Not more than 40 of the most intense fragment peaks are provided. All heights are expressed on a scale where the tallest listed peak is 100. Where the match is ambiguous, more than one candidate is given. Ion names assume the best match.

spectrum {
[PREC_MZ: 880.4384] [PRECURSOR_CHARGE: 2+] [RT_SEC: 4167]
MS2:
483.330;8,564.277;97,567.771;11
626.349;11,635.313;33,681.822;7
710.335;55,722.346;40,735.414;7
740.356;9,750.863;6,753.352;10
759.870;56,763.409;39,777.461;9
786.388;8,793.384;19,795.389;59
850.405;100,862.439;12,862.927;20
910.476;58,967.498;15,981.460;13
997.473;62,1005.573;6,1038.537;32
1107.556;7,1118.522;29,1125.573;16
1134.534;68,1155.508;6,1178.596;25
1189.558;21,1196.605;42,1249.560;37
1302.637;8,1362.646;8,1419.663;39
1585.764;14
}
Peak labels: 564.277 (y4), 635.313 (y5 +A), 722.346 (y6 +S), 793.384 (y7 +A), 850.405 (y8 +G), 997.473 (y9 +F), 1134.534 (y10 +H), 567.771 (y10 2+), 1249.560 (y11 +D), 1362.646 (y12 +L), 681.822 (y12 2+), 1419.663 (y13 +G), 710.335 (y13 2+), 759.870 (y14 2+ +V), 795.389 (y15 2+ +A), 626.349 (b7), 763.409 (b8 +H), 910.476 (b9 +F), 967.498 (b10 +G), 1038.537 (b11 +A), 1125.573 (b12 +S), 1196.605 (b13 +A), 1585.764 (b16 +PYE), 750.863 (y14-H2O 2+), 786.388 (y15-H2O 2+), 1107.556 (b12-H2O), 1178.596 (b13-H2O), 735.414 (a8)
What it could be:
* GIAVGLDHFGASAPYER - secure, 99%
Elemental formula: C79H118N22O24 | Calculated mass: 1758.8689 Da | Precursor mass error: -3.8 ppm | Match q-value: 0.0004 | Order taken from the database: G1-I2, P14-E16

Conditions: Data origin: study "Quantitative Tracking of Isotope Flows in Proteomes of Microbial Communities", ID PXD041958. Experimental condition: organism: acid mine drainage microbial community; material: biofilm; time: time point 0; setting: laboratory bioreactor, 40 °C, aerobic. The digest was prepared with trypsin. The peptide ions were fragmented by CID; the mass spectrometer was LTQ Orbitrap Velos.